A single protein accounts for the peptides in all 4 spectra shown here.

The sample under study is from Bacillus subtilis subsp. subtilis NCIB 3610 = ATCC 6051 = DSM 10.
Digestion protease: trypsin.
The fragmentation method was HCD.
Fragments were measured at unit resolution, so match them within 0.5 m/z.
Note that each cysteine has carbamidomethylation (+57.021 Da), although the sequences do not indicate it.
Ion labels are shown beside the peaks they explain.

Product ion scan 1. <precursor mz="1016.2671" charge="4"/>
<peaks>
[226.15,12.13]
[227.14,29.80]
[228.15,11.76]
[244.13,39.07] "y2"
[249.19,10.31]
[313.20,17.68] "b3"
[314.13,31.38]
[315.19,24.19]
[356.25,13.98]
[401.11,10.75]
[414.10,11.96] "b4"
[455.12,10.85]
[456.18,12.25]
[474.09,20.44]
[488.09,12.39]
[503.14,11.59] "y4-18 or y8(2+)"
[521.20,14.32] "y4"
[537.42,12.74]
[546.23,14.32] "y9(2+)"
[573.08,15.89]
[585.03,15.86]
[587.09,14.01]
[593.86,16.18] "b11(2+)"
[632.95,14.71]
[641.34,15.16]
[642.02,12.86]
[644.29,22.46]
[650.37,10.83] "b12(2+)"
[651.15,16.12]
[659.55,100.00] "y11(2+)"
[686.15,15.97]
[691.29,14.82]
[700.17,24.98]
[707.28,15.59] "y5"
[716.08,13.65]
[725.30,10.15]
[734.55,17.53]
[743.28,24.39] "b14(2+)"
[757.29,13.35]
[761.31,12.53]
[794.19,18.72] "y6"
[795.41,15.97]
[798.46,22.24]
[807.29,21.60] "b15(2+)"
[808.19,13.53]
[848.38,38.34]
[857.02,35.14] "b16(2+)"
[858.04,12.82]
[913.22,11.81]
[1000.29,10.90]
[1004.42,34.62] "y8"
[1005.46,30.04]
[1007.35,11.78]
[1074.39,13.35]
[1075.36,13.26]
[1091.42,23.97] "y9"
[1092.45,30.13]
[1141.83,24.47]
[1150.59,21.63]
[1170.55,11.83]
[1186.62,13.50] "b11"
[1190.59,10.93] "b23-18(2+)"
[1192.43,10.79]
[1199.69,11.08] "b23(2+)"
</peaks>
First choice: QALTTALDRESIVSQVLDGDGEVAYIPESPLSWNYPK (secure, 99%)

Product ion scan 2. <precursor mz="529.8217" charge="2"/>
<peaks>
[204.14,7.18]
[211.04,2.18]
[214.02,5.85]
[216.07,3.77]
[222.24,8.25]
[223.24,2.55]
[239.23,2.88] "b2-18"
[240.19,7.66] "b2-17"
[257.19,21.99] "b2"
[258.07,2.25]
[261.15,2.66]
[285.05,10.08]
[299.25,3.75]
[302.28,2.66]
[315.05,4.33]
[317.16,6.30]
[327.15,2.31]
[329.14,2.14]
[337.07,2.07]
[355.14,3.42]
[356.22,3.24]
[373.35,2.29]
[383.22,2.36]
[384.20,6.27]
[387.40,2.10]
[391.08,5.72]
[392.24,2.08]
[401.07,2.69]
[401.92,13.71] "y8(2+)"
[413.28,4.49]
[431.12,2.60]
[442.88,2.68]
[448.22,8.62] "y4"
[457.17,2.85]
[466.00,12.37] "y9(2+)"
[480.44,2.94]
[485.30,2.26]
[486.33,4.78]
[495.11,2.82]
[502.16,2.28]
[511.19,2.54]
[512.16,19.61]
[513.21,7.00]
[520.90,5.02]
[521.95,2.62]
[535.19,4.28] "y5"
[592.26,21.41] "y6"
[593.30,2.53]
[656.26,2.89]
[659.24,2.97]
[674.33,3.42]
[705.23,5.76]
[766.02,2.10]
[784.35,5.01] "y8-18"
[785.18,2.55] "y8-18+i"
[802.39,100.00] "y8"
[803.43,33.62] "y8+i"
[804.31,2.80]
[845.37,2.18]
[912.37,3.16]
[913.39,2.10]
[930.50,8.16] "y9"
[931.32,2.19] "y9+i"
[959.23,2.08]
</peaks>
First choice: KKPIGSGPFK (secure, 99%)

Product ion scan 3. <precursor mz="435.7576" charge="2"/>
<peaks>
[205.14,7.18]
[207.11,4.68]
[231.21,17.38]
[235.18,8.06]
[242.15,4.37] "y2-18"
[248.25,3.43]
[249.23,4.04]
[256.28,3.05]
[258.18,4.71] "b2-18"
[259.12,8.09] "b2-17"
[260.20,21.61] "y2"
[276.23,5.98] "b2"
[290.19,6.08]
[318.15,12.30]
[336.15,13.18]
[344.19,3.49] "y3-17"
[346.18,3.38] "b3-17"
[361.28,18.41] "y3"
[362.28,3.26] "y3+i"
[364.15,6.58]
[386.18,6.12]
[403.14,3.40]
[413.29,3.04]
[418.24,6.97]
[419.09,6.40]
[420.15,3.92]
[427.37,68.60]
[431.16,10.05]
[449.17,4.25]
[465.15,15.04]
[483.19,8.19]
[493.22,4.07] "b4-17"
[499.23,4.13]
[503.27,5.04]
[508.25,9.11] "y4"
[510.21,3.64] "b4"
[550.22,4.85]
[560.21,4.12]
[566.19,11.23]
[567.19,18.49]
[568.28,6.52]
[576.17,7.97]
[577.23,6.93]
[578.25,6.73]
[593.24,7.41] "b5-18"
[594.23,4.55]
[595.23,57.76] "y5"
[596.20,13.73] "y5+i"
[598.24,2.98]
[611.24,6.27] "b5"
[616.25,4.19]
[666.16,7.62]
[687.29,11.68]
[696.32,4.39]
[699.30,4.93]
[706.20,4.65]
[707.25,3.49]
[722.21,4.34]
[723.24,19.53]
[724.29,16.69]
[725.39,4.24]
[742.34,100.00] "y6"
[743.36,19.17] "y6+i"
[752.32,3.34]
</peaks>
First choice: KFSFTLK (probable, 95%)

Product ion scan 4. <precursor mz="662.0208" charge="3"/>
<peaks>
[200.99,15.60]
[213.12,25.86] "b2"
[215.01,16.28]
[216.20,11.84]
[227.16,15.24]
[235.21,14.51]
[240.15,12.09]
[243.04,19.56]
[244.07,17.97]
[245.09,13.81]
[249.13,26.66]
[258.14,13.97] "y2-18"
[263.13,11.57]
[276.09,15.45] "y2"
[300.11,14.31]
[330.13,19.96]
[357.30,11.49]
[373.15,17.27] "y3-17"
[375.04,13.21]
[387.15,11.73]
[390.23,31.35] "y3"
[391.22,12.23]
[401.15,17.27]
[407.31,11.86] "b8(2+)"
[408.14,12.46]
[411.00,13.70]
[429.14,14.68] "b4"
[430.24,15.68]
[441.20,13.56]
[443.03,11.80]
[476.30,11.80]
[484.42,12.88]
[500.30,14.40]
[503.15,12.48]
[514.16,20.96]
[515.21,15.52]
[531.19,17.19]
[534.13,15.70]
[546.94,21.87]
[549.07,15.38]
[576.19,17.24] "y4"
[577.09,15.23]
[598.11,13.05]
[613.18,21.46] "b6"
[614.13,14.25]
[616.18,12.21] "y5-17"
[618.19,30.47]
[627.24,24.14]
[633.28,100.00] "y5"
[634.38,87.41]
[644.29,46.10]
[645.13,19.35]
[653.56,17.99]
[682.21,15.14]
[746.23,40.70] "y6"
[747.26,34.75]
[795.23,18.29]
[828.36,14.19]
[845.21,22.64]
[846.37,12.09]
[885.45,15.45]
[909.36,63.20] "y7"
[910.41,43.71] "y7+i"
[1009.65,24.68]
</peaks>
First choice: IVTDLALSYVYIGWNEK (secure, 99%)

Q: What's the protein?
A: Oligopeptide-binding protein AppA (appA, P42061).

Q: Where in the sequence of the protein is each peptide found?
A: KKPIGSGPFK (203-212), IVTDLALSYVYIGWNEK (281-297), QALTTALDRESIVSQVLDGDGEVAYIPESPLSWNYPK (308-344), KFSFTLK (382-388).

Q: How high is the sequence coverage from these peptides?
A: Of 543 residues, they cover 71 (13%).